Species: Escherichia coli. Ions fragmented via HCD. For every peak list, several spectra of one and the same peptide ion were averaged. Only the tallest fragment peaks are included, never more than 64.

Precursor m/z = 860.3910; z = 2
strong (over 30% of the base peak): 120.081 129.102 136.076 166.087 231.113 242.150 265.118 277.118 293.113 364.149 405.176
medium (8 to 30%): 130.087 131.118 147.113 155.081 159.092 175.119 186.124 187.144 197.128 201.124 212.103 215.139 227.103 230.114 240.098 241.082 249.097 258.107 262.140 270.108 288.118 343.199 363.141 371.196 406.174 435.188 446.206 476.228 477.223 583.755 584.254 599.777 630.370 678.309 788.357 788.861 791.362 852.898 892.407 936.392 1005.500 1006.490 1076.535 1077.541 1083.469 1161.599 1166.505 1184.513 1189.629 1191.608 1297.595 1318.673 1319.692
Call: YEAAKDEEFTLQEF
Confidence in the match: near certain, 99%
Elemental formula: C78H110N16O28
Calculated mass: 1718.7675 Da
Backbone bonds with an ion: 9 of 13
From protein: Serine/threonine kinase YeaG (yeaG, P0ACY3)
Protein positions: 11-24
Protein's organism: Escherichia coli
Labelled peaks: imm F at 120.081; imm Y at 136.076; y1 at 166.087; int(TL-CO) at 187.144; int(TL-H2O) at 197.128; int(TL) at 215.139; int(QE-CO) at 230.114; int(QE-H2O) at 240.098; int(LQ) at 242.150; int(QE) at 258.107; a2 at 265.118; y2-H2O at 277.118; b2 at 293.113; int(TLQ) at 343.199; b3 at 364.149; int(LQE) at 371.196; y3-H2O at 405.176; y3-H2O 13C at 406.174; b4 at 435.188; b10-H2O++ at 583.755; b10-H2O++ 13C at 584.254; b6 at 678.309; b8 at 936.392; b9 at 1083.469; b10-H2O at 1166.505; b10 at 1184.513; b11 at 1297.595